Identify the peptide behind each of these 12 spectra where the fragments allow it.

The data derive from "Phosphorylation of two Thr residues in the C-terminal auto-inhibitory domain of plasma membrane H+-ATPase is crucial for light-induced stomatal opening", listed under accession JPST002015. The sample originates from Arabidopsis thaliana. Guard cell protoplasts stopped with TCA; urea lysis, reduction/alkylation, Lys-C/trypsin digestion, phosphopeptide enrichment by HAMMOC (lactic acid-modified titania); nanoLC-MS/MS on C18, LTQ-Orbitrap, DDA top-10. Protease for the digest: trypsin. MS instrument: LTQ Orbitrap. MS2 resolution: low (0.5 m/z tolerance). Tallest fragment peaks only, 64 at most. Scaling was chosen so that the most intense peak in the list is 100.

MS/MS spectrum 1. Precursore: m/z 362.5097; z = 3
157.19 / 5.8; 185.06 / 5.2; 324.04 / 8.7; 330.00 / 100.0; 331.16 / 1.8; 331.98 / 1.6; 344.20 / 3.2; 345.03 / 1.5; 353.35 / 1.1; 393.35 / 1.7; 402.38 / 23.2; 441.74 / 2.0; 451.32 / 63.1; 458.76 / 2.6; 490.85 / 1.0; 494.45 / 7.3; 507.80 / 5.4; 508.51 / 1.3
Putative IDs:
1. ALAHLLHGS[+79.9663]S (strong)
2. ALAHLLHGSS[+79.9663] (very weak)
Ions assigned (best match):
m/z 451.32: y8++
m/z 507.80: y9++
m/z 402.38: y8-H3PO4++
m/z 458.76: y9-H3PO4++
m/z 441.74: b9-H3PO4++
m/z 157.19: a2+

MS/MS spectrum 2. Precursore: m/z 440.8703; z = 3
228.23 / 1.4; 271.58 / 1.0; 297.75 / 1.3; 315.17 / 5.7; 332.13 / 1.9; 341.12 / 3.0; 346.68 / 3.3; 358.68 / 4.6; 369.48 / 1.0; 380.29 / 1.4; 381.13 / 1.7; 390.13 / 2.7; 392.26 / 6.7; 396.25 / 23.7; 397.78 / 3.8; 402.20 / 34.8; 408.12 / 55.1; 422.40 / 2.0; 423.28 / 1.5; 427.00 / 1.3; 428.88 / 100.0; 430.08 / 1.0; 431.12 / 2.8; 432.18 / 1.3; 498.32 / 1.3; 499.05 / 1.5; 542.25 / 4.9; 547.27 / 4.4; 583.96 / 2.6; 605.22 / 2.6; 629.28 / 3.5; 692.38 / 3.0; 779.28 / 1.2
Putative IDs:
1. KVPS[+79.9663]LSSLSS[+79.9663]R (moderate)
2. KVPS[+79.9663]LSSLS[+79.9663]SR (very weak)
Ions assigned (best match):
m/z 542.25: y4+
m/z 629.28: y5+
m/z 315.17: y5++
m/z 358.68: y6++
m/z 547.27: y9++
m/z 605.22: b5+
m/z 692.38: b6+
m/z 346.68: b6++
m/z 390.13: b7++
m/z 341.12: b7-H3PO4++
m/z 397.78: b8-H3PO4++
m/z 408.12: parent-H3PO4+++

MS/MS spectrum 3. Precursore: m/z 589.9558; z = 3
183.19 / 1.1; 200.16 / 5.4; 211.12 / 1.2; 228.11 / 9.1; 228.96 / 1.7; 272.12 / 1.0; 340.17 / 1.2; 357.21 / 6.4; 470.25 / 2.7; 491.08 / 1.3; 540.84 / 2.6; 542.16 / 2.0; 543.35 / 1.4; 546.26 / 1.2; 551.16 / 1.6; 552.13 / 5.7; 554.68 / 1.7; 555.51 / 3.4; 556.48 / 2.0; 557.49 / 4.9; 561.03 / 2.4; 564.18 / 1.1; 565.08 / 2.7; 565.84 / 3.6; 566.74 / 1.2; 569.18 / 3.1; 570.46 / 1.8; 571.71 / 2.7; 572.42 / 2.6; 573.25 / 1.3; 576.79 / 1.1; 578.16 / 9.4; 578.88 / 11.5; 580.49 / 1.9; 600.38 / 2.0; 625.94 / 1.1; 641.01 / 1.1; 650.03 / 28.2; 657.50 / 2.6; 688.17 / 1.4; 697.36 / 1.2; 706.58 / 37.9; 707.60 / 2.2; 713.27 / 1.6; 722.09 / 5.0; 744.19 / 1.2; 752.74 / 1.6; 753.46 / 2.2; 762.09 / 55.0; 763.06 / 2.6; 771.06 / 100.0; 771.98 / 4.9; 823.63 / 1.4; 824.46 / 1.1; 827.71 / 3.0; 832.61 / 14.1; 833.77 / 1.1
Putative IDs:
1. NLEIVNSSSPSS[+79.9663]PTKK (weak)
2. NLEIVNSSS[+79.9663]PSSPTKK (very weak)
3. NLEIVNSSSPS[+79.9663]SPTKK (very weak)
4. NLEIVNSS[+79.9663]SPSSPTKK (very weak)
Ions assigned (best match):
m/z 600.38: y11++
m/z 650.03: y12++
m/z 706.58: y13++
m/z 771.06: y14++
m/z 827.71: y15++
m/z 228.11: b2+
m/z 357.21: b3+
m/z 470.25: b4+
m/z 569.18: b5+
m/z 657.50: y13-H3PO4++
m/z 722.09: y14-H3PO4++
m/z 753.46: b7-NH3+
m/z 200.16: a2+
m/z 762.09: y14-H2O++ or b15-H3PO4++

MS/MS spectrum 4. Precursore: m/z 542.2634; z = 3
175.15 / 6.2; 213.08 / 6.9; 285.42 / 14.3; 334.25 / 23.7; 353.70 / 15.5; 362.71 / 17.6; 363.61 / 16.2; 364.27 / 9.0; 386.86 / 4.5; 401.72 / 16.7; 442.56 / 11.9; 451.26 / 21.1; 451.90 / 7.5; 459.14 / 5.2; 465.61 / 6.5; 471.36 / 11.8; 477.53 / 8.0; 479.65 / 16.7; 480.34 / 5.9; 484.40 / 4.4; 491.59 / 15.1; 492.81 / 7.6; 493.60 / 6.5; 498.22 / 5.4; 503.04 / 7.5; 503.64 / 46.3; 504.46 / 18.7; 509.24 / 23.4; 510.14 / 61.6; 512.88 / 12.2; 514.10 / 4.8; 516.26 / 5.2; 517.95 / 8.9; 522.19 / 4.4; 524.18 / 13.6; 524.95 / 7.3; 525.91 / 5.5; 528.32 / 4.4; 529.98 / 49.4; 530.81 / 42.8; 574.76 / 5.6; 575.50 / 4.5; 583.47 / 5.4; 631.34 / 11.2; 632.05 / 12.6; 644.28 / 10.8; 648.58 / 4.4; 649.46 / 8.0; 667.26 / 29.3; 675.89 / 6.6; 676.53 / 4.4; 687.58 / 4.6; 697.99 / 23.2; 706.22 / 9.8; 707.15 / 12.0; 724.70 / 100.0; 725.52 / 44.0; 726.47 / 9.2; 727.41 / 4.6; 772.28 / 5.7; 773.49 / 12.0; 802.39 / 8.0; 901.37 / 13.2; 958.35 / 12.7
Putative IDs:
1. IVVM[+15.9949]ANQEGPT[+79.9663]ITR (weak)
2. IVVM[+15.9949]ANQEGPTIT[+79.9663]R (weak)
Ions assigned (best match):
m/z 175.15: y1+
m/z 667.26: y5+
m/z 334.25: y5++
m/z 362.71: y6++
m/z 491.59: y8++
m/z 213.08: b2+
m/z 459.14: b4+
m/z 529.98: b5+
m/z 644.28: b6+
m/z 772.28: b7+
m/z 386.86: b7++
m/z 901.37: b8+
m/z 451.26: b8++
m/z 958.35: b9+
m/z 479.65: b9++
m/z 528.32: b10++
m/z 706.22: y6-H2O+

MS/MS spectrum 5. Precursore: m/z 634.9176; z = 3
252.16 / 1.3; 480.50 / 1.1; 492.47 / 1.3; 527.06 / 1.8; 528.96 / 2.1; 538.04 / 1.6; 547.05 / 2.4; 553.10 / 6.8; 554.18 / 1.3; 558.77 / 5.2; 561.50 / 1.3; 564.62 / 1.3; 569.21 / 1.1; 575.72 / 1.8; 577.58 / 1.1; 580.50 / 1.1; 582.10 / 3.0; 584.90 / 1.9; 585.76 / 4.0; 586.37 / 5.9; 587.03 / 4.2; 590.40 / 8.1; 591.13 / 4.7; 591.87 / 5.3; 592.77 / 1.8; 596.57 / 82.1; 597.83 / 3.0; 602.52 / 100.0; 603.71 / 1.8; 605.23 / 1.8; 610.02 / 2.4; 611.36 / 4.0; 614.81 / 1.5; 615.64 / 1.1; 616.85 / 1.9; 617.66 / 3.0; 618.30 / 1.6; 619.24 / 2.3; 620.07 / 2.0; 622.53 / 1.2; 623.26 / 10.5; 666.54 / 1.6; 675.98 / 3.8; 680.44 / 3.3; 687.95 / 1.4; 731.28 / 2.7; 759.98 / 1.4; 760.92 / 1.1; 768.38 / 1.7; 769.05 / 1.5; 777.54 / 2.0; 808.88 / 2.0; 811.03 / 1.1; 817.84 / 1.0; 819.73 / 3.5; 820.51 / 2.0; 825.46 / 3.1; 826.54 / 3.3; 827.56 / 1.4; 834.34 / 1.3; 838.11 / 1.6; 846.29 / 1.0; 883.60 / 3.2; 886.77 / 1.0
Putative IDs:
1. HNWDLSS[+79.9663]HDGSSSGSHL (moderate)
2. HNWDLS[+79.9663]SHDGSSSGSHL (very weak)
Ions assigned (best match):
m/z 731.28: y8+
m/z 619.24: y12++
m/z 675.98: y13++
m/z 826.54: y15++
m/z 553.10: b4+
m/z 777.54: y15-H3PO4++
m/z 602.52: parent-H3PO4+++
m/z 554.18: b4+ isotope

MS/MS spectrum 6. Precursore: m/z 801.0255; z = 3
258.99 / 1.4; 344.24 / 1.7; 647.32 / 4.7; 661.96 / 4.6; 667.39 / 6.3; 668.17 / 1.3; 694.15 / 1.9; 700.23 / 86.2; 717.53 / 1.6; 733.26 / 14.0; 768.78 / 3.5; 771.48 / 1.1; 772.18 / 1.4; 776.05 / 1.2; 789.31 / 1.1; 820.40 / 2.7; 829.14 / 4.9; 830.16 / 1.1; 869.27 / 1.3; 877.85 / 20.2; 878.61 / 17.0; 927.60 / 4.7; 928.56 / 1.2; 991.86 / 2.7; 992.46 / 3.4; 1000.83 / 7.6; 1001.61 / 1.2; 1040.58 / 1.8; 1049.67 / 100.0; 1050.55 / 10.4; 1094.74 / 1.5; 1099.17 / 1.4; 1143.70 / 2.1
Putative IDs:
1. GFVPFVPGS[+79.9663]PTERSSHDLS[+79.9663]KP (very weak)
2. GFVPFVPGS[+79.9663]PTERSS[+79.9663]HDLSKP (very weak)
3. GFVPFVPGS[+79.9663]PTERS[+79.9663]SHDLSKP (very weak)
4. GFVPFVPGS[+79.9663]PT[+79.9663]ERSSHDLSKP (very weak)
Ions assigned (best match):
m/z 877.85: y15++
m/z 927.60: y16++
m/z 1049.67: y18++
m/z 700.23: y18+++
m/z 733.26: y19+++
m/z 647.32: b6+
m/z 1143.70: b20++
m/z 820.40: y14-H2O++
m/z 991.86: y17-H2O++
m/z 667.39: y18-H3PO4+++

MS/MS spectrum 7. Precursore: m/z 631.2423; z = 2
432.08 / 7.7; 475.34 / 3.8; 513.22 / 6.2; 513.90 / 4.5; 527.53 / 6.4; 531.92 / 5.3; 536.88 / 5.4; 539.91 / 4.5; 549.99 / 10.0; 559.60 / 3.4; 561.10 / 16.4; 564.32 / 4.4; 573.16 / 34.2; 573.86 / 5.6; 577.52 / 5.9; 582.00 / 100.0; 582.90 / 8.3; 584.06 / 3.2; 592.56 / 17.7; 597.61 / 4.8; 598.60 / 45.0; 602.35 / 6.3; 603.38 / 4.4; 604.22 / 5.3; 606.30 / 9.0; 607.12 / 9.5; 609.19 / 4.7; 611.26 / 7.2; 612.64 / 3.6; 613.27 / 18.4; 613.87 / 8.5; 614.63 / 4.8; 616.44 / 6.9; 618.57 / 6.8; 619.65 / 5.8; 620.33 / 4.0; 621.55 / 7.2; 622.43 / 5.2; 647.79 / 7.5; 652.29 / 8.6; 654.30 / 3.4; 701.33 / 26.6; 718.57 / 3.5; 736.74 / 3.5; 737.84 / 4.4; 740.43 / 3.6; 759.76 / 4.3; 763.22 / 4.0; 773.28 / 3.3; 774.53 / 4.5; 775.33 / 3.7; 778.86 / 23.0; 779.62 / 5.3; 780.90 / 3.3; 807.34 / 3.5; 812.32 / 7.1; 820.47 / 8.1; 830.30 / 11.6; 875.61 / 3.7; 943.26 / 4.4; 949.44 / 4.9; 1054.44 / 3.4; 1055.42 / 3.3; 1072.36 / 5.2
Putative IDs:
1. [+42.0106]-M[+15.9949]ELESTS[+79.9663]NGR (strong)
2. [+42.0106]-M[+15.9949]ELEST[+79.9663]SNGR (very weak)
Ions assigned (best match):
m/z 513.22: y4+
m/z 613.87: y5+
m/z 701.33: y6+
m/z 830.30: y7+
m/z 943.26: y8+
m/z 1072.36: y9+
m/z 432.08: b3+
m/z 561.10: b4+
m/z 582.00: parent-H3PO4++

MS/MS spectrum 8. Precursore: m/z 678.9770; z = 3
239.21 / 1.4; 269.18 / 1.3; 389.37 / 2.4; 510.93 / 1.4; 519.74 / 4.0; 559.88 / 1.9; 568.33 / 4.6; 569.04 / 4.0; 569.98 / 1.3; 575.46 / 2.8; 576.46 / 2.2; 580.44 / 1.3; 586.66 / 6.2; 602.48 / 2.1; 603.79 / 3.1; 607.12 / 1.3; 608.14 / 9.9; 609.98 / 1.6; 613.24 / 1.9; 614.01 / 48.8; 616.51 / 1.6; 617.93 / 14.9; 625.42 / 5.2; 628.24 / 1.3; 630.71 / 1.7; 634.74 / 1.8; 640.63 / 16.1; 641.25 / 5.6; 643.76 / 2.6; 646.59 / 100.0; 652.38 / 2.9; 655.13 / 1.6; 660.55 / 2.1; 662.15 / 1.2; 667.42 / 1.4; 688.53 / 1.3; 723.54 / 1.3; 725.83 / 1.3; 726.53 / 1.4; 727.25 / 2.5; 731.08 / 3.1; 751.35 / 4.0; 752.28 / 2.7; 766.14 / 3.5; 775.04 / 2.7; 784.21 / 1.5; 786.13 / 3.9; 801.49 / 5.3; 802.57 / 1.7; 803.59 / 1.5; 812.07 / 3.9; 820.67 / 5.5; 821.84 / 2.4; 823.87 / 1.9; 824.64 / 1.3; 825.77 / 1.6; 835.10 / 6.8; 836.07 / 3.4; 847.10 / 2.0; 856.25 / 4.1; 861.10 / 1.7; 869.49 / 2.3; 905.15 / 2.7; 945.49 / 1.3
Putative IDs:
1. KAS[+79.9663]S[+79.9663]GSADRDVILADLEK (moderate)
2. KAS[+79.9663]SGS[+79.9663]ADRDVILADLEK (very weak)
Ions assigned (best match):
m/z 389.37: y3+
m/z 575.46: y5+
m/z 801.49: y7+
m/z 643.76: y11++
m/z 751.35: y14++
m/z 835.10: y15++
m/z 568.33: b10++
m/z 617.93: b11++
m/z 786.13: y15-H3PO4++
m/z 869.49: y16-H3PO4++
m/z 905.15: y17-H3PO4++
m/z 569.04: b11-H3PO4++
m/z 625.42: b12-H3PO4++
m/z 775.04: b15-H3PO4++
m/z 646.59: parent-H3PO4+++
m/z 802.57: y7+ isotope

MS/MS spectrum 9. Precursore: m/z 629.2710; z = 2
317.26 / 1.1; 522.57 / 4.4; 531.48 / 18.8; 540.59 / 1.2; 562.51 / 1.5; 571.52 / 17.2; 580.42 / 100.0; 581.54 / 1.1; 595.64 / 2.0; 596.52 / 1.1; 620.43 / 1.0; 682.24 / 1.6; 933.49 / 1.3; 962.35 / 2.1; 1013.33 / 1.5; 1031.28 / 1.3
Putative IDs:
1. KS[+79.9663]S[+79.9663]LSFMGIK (moderate)
2. KS[+79.9663]SLS[+79.9663]FMGIK (very weak)
Ions assigned (best match):
m/z 317.26: y3+
m/z 962.35: y8+
m/z 1013.33: b9-H3PO4+
m/z 580.42: parent-H3PO4++

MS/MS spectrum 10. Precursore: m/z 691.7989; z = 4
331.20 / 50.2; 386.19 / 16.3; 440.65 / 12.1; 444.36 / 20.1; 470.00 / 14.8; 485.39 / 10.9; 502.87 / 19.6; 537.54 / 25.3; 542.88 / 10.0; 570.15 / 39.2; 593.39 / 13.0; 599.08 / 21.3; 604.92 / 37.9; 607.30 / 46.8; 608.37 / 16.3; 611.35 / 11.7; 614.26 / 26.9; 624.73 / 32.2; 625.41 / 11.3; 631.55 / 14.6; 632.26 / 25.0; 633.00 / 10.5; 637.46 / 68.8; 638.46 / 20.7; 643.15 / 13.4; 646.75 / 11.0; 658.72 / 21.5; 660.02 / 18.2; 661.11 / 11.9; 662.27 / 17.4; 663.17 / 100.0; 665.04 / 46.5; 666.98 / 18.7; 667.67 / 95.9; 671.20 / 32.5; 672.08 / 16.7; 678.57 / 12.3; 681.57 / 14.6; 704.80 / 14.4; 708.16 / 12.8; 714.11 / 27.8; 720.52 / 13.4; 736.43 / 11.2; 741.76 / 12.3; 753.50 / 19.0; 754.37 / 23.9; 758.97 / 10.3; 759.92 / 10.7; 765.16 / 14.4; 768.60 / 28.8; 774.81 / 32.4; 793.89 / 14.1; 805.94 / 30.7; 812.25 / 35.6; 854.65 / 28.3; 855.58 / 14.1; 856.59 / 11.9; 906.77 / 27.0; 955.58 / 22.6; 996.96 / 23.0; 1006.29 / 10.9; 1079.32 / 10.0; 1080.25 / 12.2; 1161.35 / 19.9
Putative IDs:
1. RGGDVES[+79.9663]GKSEHADSDSDTFYIPSK (weak)
2. RGGDVESGKS[+79.9663]EHADSDSDTFYIPSK (weak)
Ions assigned (best match):
m/z 331.20: y3+
m/z 444.36: y4+
m/z 607.30: y5+
m/z 754.37: y6+
m/z 643.15: y17+++
m/z 793.89: y21+++
m/z 386.19: b4+
m/z 614.26: b6+
m/z 753.50: b14++
m/z 854.65: b16++
m/z 570.15: b16+++
m/z 637.46: b18+++
m/z 671.20: b19+++
m/z 1079.32: b20++
m/z 812.25: b22+++
m/z 736.43: y6-H2O+
m/z 542.88: b11-H3PO4++
m/z 611.35: b12-H3PO4++
m/z 646.75: b13-H3PO4++
m/z 604.92: b18-H3PO4+++
m/z 667.67: parent-H3PO4++++
m/z 608.37: y5+ isotope

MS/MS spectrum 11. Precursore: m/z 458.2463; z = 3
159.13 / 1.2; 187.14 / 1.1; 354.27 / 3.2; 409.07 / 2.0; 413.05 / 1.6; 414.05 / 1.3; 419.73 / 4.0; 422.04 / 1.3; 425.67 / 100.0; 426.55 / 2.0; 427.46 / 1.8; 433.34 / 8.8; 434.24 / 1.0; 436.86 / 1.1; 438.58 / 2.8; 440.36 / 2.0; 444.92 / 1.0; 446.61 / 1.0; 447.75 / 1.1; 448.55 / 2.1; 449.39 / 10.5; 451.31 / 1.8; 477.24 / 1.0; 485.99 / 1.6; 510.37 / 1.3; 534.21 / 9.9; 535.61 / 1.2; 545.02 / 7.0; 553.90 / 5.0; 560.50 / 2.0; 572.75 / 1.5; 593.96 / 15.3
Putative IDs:
1. SVS[+79.9663]GSLVKPPPPK (moderate)
2. SVSGS[+79.9663]LVKPPPPK (very weak)
Ions assigned (best match):
m/z 593.96: y11++
m/z 354.27: b3+
m/z 545.02: y11-H3PO4++
m/z 425.67: parent-H3PO4+++

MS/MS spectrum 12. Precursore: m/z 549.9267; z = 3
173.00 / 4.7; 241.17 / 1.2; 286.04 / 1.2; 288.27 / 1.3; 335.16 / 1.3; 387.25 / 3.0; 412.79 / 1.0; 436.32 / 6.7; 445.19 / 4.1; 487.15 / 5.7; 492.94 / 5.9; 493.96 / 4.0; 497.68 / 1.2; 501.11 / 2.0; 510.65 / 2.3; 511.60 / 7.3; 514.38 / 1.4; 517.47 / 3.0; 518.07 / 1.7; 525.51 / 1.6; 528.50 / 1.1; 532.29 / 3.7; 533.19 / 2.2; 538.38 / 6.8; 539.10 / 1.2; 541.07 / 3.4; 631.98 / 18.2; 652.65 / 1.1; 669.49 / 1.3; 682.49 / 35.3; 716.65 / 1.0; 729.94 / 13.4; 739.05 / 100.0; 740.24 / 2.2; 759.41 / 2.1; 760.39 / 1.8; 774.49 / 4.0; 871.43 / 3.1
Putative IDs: none found